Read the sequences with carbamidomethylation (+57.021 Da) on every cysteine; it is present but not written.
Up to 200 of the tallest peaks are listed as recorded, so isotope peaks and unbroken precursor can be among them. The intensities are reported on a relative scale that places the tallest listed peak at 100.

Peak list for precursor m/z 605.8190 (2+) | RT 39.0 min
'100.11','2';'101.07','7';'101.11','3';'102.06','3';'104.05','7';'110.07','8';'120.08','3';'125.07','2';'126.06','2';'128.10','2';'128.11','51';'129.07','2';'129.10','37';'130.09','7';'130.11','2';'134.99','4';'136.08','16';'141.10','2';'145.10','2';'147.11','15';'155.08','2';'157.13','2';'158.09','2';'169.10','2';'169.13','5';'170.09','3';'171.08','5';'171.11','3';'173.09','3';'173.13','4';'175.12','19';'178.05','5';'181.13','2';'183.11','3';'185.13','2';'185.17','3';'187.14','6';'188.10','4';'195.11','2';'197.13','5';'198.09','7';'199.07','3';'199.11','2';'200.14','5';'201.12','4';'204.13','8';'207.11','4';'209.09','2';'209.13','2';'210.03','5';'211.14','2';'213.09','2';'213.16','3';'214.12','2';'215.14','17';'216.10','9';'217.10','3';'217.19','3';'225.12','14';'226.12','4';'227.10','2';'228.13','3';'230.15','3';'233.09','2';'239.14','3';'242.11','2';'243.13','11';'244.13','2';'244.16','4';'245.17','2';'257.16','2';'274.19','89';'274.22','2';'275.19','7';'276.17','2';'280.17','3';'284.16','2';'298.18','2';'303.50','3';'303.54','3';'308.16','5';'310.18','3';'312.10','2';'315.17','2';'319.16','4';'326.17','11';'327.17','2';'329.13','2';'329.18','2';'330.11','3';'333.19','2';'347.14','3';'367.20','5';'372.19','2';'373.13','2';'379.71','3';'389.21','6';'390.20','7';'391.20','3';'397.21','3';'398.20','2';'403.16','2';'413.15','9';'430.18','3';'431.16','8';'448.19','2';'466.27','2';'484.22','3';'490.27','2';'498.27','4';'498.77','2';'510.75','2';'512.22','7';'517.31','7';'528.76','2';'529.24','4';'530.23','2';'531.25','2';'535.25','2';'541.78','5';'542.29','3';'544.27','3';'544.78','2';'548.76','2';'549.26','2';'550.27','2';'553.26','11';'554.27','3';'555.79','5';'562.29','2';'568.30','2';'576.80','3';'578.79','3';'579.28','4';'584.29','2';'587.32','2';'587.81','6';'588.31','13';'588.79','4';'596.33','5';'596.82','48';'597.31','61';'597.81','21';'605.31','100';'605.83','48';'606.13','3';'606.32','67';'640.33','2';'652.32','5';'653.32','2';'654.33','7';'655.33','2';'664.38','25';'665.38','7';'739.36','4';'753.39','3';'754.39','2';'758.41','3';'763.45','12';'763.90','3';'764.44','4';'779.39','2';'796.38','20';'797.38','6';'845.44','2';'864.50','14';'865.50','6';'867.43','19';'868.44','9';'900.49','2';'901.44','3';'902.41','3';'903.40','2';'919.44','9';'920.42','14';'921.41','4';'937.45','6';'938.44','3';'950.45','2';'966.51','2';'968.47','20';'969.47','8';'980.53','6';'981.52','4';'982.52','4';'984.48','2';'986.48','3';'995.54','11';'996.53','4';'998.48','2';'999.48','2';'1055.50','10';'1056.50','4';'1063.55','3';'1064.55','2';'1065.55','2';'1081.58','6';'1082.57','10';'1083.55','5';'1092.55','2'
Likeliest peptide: QSMTVFKDVR
Reliability: very strong
Modifications: none
Molecular formula: C52H87N15O16S
Theoretical neutral mass: 1209.6176 Da
Explained intensity: 33%
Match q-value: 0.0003
Protein match: Sugar ABC transporter substrate-binding protein (chvE, A0ABT6TLF7)
Assignments:
101.07	a1
101.11	immonium K
104.05	immonium M
120.08	immonium F
158.09	y1-NH3
173.13	int. TV-CO
175.12	y1
183.11	int. TV-H2O
188.10	a2
198.09	b2-H2O
199.07	b2-NH3
201.12	int. TV
216.10	b2
233.09	int. MT
244.13	int. KD
257.16	y2-NH3
274.19	y2
275.19	y2 isotope
276.17	int. FK
329.13	b3-H2O
330.11	b3-NH3
347.14	b3
372.19	y3-NH3
389.21	y3
391.20	int. FKD
430.18	b4-H2O
431.16	b4-NH3
448.19	b4
490.27	int. VFKD
498.27	y8++
498.77	y8++ isotope
517.31	y4
529.24	b5-H2O
530.23	b5-NH3
541.78	y9++
542.29	y9++ isotope
596.82	p-H2O++
597.31	p-NH3++
664.38	y5
665.38	y5 isotope
763.45	y6
864.50	y7
865.50	y7 isotope
919.44	b8-H2O
920.42	b8-NH3
937.45	b8
995.54	y8
1082.57	y9

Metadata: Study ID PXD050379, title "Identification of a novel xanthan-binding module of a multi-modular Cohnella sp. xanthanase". Sample: Cohnella sp. Sample details: strain: 56 VKM B-36720; genome: JAZDQE000000000; material: culture supernatant (secretome); extract: in-gel tryptic digest. Protease for the digest: trypsin. Spectra from Q Exactive HF, fragmentation method HCD.